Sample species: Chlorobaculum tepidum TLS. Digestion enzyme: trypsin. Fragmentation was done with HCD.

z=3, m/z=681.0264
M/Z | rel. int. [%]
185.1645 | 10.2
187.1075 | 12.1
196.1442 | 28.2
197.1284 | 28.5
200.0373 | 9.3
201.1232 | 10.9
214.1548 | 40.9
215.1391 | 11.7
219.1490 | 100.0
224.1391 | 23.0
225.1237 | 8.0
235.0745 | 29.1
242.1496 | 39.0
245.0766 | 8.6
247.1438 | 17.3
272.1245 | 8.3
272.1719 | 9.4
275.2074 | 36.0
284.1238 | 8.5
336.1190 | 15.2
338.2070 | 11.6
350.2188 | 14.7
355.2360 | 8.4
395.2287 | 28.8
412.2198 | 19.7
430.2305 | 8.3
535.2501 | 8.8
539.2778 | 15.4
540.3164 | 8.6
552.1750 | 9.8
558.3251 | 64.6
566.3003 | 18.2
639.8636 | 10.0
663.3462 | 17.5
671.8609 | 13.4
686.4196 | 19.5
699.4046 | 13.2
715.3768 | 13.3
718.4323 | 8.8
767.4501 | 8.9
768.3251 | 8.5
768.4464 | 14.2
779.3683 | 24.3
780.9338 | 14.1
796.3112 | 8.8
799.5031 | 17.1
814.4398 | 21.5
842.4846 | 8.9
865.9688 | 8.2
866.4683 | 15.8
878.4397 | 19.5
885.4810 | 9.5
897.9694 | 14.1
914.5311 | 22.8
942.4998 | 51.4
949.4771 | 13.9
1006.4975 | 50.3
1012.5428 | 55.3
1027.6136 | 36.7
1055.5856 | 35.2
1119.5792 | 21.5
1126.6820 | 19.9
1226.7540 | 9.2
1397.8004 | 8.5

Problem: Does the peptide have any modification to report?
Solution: Yes, list oxidation on M4.

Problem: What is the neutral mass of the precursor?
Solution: Using (m/z − 1.00728) × 3, the mass is 2040.057 Da.

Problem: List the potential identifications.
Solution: FVSM(ox)YGDVVLDLKPADKK (prob. 99%)

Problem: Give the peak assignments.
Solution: y2 (275.2074) | y5 (558.3251) | y6 (686.4196) | y7 (799.5031) | y8 (914.5311) | y9 (1027.6136) | y10 (1126.6820) | y13 (1397.8004) | y13^2+ (699.4046) | y14^2+ (780.9338) | y16^2+ (897.9694) | b2 (247.1438) | y3-NH3^2+ (187.1075) | y5-H2O (540.3164) | y16-CH4SO^2+ (865.9688) | a2 (219.1490) | GDV internal (272.1245) | PAD internal (284.1238) | YGD internal (336.1190) | KPAD internal (412.2198) | y16-CH4SO^2+ iso1 (866.4683)
Probably co-isolated: QLIGAVTNM(ox)IER (2+, m/z 680.87): b2 (242.1496) | b3 (355.2360) | y6 (779.3683) | y7 (878.4397) | y8 (949.4771) | y9 (1006.4975) | y10 (1119.5792)